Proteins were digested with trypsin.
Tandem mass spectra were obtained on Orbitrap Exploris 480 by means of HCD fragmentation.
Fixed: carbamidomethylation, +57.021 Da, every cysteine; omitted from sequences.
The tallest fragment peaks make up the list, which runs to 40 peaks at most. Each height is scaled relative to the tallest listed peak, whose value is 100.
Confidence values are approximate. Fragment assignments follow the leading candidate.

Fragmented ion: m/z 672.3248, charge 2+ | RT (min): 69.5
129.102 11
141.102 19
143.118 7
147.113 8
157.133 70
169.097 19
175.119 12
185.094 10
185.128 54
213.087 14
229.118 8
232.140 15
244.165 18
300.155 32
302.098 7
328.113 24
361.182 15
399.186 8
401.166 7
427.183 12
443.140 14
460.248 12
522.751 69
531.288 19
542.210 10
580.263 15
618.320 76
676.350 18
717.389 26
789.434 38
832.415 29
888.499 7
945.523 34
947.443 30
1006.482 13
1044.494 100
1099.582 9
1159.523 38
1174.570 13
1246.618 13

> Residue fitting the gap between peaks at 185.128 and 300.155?
Delta = 115.027; match: aspartate (D) (residue mass 115.027).

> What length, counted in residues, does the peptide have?
Peptide length = 13 residues.

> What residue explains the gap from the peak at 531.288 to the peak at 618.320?
The gap equals 87.032 and corresponds to serine (S), which has a residue mass of 87.032.

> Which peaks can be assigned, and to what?
175.119 y1 +R | 232.140 y2 +G | 361.182 y3 +E | 460.248 y4 +V | 531.288 y5 +A | 618.320 y6 +S | 717.389 y7 +V | 832.415 y8 +D | 947.443 y9 +D | 1044.494 y10 +P | 522.751 y10^2+ | 1159.523 y11 +D | 580.263 y11^2+ | 185.128 b2 +AL | 300.155 b3 +D | 157.133 a2 | 213.087 internal-DP | 229.118 internal-LD | 328.113 internal-DPD | 427.183 internal-PDDV | 443.140 internal-DPDD

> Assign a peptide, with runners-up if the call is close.
ALDPDDVSAVEGR
Confidence: confident, 99%
Next best: none close